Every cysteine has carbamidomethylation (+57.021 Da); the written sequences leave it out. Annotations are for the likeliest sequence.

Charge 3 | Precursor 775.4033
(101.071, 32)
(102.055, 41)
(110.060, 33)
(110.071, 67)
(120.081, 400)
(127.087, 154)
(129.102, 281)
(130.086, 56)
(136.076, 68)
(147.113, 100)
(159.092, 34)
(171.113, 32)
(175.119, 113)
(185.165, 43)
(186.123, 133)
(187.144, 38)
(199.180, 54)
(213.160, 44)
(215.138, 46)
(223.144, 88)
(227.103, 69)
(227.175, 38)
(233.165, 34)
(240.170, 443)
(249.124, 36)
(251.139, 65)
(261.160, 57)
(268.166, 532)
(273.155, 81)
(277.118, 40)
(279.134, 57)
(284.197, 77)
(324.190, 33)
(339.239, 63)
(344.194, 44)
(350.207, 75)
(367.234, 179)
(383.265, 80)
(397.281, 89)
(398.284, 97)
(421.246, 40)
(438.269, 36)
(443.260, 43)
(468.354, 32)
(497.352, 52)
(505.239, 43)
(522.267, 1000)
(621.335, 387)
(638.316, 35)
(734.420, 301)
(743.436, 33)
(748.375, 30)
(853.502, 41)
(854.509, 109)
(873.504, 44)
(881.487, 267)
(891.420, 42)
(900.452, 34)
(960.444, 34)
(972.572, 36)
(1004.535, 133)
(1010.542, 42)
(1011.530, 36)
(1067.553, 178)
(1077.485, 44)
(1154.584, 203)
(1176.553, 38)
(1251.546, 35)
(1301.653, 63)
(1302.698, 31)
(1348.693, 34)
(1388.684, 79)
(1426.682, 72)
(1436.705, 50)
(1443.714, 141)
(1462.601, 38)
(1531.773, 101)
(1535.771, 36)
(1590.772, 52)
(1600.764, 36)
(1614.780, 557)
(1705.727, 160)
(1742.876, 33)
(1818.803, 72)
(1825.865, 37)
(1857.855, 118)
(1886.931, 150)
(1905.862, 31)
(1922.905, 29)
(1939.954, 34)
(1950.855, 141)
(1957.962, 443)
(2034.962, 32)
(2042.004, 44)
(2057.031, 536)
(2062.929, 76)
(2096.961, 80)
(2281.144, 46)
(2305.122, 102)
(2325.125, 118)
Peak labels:
| m/z | ion |
|---|---|
| 101.071 | immonium Q |
| 102.055 | immonium E |
| 120.081 | immonium F |
| 127.087 | a1 |
| 136.076 | immonium Y |
| 171.113 | internal VA |
| 175.119 | y1 |
| 185.165 | internal LV-28 |
| 186.123 | internal GK |
| 213.160 | internal LV |
| 227.103 | internal PE |
| 233.165 | internal FL-28 |
| 240.170 | a2 |
| 249.124 | internal EF-28 |
| 251.139 | b2-17 |
| 261.160 | internal FL |
| 268.166 | b2 |
| 273.155 | internal SGK |
| 277.118 | internal EF |
| 284.197 | internal LVA |
| 339.239 | a3 |
| 344.194 | internal ASGK |
| 350.207 | b3-17 |
| 367.234 | b3 |
| 421.246 | b4-17 |
| 438.269 | b4 |
| 505.239 | y4-17 |
| 522.267 | y4 |
| 621.335 | y5 |
| 734.420 | y6 |
| 881.487 | y7 |
| 900.452 | y16(2+) |
| 1067.553 | y9 |
| 1154.584 | y10 |
| 1301.653 | y11 |
| 1388.684 | y12 |
| 1426.682 | b14-17 |
| 1443.714 | b14 |
| 1590.772 | b15 |
| 1614.780 | y14 |
| 1742.876 | y15 |
| 1886.931 | y17 |
| 1939.954 | y18-18 |
| 1957.962 | y18 |
| 2057.031 | y19 |
Assignment: [Delta:H(2)C(2)]-QLVASGKPESFSGEFLVPSYR
Probability: 0.80
Other candidates: none of these, 0.20

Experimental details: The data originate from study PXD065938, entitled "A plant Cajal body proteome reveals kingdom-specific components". Sample origin: Nicotiana benthamiana. The sample: material: leaf nuclear fractions and isolated Cajal bodies; extract: fluorescence-activated sorted nuclei and particles, crosslink reversed; method: label-free, Orbitrap Exploris 480, top20 HCD; pooled peak list. Proteins were digested with trypsin. Processing: isotope clusters collapsed and converted to charge 1; other peaks left as measured.